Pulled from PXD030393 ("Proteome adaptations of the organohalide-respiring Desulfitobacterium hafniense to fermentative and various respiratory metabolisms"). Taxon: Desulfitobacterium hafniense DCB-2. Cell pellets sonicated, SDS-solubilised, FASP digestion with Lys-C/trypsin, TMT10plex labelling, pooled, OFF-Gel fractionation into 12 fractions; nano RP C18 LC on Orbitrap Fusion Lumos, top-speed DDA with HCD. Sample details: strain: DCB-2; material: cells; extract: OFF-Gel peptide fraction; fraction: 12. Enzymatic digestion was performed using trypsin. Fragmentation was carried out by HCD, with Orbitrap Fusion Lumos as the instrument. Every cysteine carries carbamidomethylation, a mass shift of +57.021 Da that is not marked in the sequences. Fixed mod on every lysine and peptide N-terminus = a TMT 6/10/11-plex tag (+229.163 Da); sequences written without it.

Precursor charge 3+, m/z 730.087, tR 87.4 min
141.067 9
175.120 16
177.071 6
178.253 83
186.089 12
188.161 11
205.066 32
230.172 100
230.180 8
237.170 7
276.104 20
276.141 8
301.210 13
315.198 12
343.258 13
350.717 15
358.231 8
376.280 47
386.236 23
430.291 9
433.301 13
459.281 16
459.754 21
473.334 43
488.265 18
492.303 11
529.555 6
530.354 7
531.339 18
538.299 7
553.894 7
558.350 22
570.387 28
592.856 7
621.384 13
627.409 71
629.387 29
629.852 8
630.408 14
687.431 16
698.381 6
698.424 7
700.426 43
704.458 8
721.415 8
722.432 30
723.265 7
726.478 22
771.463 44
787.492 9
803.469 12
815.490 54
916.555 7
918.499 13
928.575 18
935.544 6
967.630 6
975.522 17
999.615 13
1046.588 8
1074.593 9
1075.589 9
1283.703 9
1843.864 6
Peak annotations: 376.280 y1 +K; 473.334 y2 +P; 237.170 y2^2; 570.387 y3 +P; 627.409 y4 +G; 726.478 y5 +V; 967.630 y8 +GAI; 459.281 b3 +TGA; 558.350 b4 +V; 629.387 b5 +A; 700.426 b6 +A; 771.463 b7 +A; 918.499 b8 +M[+15.9949]; 975.522 b9 +G; 1074.593 b10 +V; 530.354 a4; 276.104 internal-AM[+15.9949]G; 230.172 cleaved tag; 1075.589 b10 iso1
Top candidate: TGAVAAAM[+15.9949]GVM[+15.9949]GAIVGPPK
Estimated confidence: 99%
PTMs: oxidation on M8 and oxidation on M11; Theoretical neutral mass: 2187.2161 Da; Cleavages seen: 14 of 18; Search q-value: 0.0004; Protein match: Reductive dehalogenase (Dhaf_0711, B8FVY9); Species: Desulfitobacterium hafniense; Neutral mass: 2187.239 Da
Apparently also in the isolation window: SITVGQLAQGANVTSTGK/3 at m/z 730.76, with 430.291 b2; 433.301 y2; 531.339 b3; 621.384 y4; 630.408 b4; 687.431 b5; 722.432 y5; 815.490 b6; 928.575 b7; 935.544 y7; 999.615 b8